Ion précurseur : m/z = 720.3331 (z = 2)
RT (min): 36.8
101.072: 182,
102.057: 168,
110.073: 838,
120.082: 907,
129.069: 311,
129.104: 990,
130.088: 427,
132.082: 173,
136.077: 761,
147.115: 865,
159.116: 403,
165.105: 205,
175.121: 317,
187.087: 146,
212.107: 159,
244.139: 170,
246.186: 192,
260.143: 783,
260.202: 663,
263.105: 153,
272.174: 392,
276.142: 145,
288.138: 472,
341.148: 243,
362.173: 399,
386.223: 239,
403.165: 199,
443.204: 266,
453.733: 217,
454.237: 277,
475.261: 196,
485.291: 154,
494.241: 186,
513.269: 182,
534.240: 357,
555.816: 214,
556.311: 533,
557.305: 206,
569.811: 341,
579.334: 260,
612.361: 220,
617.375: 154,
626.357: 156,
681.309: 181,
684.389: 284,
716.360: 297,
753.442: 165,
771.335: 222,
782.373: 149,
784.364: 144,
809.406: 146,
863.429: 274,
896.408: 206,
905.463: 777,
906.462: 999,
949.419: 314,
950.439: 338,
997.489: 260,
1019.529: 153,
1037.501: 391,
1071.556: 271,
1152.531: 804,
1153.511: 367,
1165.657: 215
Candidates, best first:
1) TWDSSFC(cam)AVNPR	99%
Molecular formula: C62H90N18O20S; Theoretical neutral mass: 1438.6299 Da; Error: +15.1 ppm; Bonds covered: 8 of 11; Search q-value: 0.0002; Taxon: Homo sapiens; Observed mass: 1438.652 Da; Termini: one end was not made by the enzyme; Residues the ladder does not order: T1-W2, C7-A8
Fragment annotation:
101.072: 182 unknown,
102.057: 168 unknown,
110.073: 838 unknown,
120.082: 907 imm F,
129.069: 311 unknown,
129.104: 990 unknown,
130.088: 427 unknown,
132.082: 173 unknown,
136.077: 761 unknown,
147.115: 865 unknown,
159.116: 403 unknown,
165.105: 205 unknown,
175.121: 317 y(1),
187.087: 146 unknown,
212.107: 159 unknown,
244.139: 170 unknown,
246.186: 192 unknown,
260.143: 783 a(2),
260.202: 663 unknown,
263.105: 153 unknown,
272.174: 392 y(2),
276.142: 145 unknown,
288.138: 472 b(2),
341.148: 243 unknown,
362.173: 399 unknown,
386.223: 239 y(3),
403.165: 199 b(3),
443.204: 266 unknown,
453.733: 217 unknown,
454.237: 277 unknown,
475.261: 196 unknown,
485.291: 154 y(4),
494.241: 186 unknown,
513.269: 182 unknown,
534.240: 357 unknown,
555.816: 214 unknown,
556.311: 533 unknown,
557.305: 206 unknown,
569.811: 341 unknown,
579.334: 260 unknown,
612.361: 220 unknown,
617.375: 154 unknown,
626.357: 156 unknown,
681.309: 181 unknown,
684.389: 284 unknown,
716.360: 297 y(6),
753.442: 165 unknown,
771.335: 222 unknown,
782.373: 149 unknown,
784.364: 144 unknown,
809.406: 146 unknown,
863.429: 274 y(7),
896.408: 206 unknown,
905.463: 777 unknown,
906.462: 999 unknown,
949.419: 314 unknown,
950.439: 338 unknown,
997.489: 260 unknown,
1019.529: 153 unknown,
1037.501: 391 y(9),
1071.556: 271 unknown,
1152.531: 804 y(10),
1153.511: 367 unknown,
1165.657: 215 unknown

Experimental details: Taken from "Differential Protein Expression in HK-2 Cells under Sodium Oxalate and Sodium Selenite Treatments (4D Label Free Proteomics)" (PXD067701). organism=Homo sapiens. Conditions of this sample: strain: HK-2; material: cells. For digestion, trypsin was used. MS2 spectra: HCD, acquired on Q Exactive.